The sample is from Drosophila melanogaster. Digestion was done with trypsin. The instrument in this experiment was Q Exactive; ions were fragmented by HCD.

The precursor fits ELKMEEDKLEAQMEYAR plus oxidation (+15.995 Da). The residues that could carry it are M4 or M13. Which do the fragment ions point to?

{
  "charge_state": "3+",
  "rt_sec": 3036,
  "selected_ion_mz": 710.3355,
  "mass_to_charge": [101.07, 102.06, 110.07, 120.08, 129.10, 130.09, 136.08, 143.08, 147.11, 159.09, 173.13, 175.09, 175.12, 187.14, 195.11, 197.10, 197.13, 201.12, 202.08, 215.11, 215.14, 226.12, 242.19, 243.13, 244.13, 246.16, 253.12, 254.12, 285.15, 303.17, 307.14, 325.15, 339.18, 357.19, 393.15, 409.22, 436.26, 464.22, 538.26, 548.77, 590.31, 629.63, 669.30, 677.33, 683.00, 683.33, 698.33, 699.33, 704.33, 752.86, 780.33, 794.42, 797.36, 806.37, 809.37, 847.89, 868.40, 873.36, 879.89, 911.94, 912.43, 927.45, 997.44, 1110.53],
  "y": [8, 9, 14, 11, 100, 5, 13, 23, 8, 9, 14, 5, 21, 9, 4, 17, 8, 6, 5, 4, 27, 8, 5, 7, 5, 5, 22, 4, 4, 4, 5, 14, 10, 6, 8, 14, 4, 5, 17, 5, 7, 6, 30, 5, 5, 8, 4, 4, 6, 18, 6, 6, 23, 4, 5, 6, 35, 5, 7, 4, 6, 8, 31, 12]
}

The site is M4, that is, ELKM(ox)EEDKLEAQMEYAR. M4 fits y5 at 669.30, y7 at 868.40 and y8 at 997.44; the alternative, M13, fails to.

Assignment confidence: 0.99
Annotation:
y7	868.40
y8	997.44
y5	669.30
a2	215.14
y6	797.36
y1	175.12
y4	538.26
y3	409.22
imm(Y)	136.08
y9	1110.53
a1	102.06
imm(Q)	101.07
b2	243.13
y14^2+	879.89
precursor-H2O^3+	704.33
y15^3+	629.63
y14-CH4SO^2+	847.89
y6-NH3	780.33
y11^2+	677.33
b7-H2O	873.36
y2	246.16
y13^2+	806.37